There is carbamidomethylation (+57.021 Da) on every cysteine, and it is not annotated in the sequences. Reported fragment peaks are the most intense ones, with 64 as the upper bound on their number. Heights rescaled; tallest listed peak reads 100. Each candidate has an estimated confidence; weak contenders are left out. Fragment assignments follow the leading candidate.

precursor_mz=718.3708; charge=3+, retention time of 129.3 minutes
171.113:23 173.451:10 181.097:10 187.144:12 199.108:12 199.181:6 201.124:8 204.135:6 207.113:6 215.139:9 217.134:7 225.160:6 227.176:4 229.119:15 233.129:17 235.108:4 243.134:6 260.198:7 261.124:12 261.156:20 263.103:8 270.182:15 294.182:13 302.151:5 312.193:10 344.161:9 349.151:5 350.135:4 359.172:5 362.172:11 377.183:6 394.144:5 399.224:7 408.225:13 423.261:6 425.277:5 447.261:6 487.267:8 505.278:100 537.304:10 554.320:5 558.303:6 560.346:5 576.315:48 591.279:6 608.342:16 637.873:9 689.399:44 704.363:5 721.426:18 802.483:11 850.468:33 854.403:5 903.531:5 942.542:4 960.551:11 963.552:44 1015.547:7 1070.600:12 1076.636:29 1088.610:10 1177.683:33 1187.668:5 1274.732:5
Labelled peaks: 505.278: y5; 576.315: y6; 689.399: y7; 171.113: b2; 261.156: y3; 270.182: b3; 229.119: int. VE; 408.225: y4; 1070.600: y12-18; 187.144: int. TI-28; 802.483: y8; 960.551: y10; 1088.610: y12; 215.139: int. TI; 201.124: int. VE-28; 263.103: int. FD; 399.224: b4; 199.181: int. IL-28; 204.135: y2; 903.531: y9; 359.172: int. PFGG; 302.151: int. PFG; 394.144: int. MFD; 235.108: int. FD-28; 227.176: int. IL; 350.135: int. FDS; 942.542: y10-18
Leading candidate: GLVEMFDSSVGAGTILAPFGGK
Assignment confidence: confident
Chemical formula: C97H153N23O30S
Precursor mass error: +1.5 ppm
Explained intensity: 50%
Cleavages seen: 13 of 21
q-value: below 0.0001
Order not shown by the fragments: G1-L2, M5-V10, G11-A12, G21-K22

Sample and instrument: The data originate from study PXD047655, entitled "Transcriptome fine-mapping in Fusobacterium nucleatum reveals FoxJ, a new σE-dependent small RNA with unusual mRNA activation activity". organism=Fusobacterium nucleatum subsp. nucleatum ATCC 23726. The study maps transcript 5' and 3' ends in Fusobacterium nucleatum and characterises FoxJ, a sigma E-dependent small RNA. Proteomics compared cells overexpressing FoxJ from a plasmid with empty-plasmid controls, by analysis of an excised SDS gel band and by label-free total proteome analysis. Sample details: strain: ATCC 23726; material: cells; genome: NZ_CP028109.1. The proteins underwent trypsin digestion. Precursors were fragmented using HCD; instrument: Orbitrap Fusion.